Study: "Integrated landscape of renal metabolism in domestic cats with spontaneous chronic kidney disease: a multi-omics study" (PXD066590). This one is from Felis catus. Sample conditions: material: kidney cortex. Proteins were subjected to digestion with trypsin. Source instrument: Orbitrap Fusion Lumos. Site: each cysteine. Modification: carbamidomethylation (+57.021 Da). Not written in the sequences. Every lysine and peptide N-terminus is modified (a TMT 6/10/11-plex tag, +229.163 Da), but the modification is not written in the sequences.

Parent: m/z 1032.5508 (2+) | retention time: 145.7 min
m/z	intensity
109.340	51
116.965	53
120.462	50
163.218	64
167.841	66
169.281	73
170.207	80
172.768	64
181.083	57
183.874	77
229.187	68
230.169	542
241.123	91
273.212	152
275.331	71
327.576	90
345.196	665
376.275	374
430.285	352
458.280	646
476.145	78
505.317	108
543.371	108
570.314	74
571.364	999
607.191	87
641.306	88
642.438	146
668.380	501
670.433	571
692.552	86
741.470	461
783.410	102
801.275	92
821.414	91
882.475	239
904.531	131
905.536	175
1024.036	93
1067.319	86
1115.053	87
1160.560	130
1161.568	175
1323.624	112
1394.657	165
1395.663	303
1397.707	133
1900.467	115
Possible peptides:
- DLLVAYYDVDYEK (99%)
Modified residues: only the fixed ones; Molecular formula: C91[13C]8H148N16[15N]2O29; Monoisotopic mass: 2063.0869 Da; Precursor mass error: +0.1 ppm; Source protein: Protein disulfide-isomerase (PDIA3, A0ABI8ACP4); Taxon: Felis catus; Residues whose order the peaks leave open: Y7-D8
Assignments:
109.340	51	none
116.965	53	none
120.462	50	none
163.218	64	none
167.841	66	none
169.281	73	none
170.207	80	none
172.768	64	none
181.083	57	none
183.874	77	none
229.187	68	none
230.169	542	intact tag
241.123	91	none
273.212	152	none
275.331	71	none
327.576	90	none
345.196	665	b1
376.275	374	y1
430.285	352	a2
458.280	646	b2
476.145	78	none
505.317	108	y2
543.371	108	a3
570.314	74	none
571.364	999	b3
607.191	87	none
641.306	88	none
642.438	146	a4
668.380	501	y3
670.433	571	b4
692.552	86	none
741.470	461	b5
783.410	102	y4
801.275	92	none
821.414	91	none
882.475	239	y5
904.531	131	b6
905.536	175	none
1024.036	93	precursor-NH3 2+
1067.319	86	none
1115.053	87	none
1160.560	130	y7
1161.568	175	y7 iso1
1323.624	112	y8
1394.657	165	y9
1395.663	303	none
1397.707	133	none
1900.467	115	none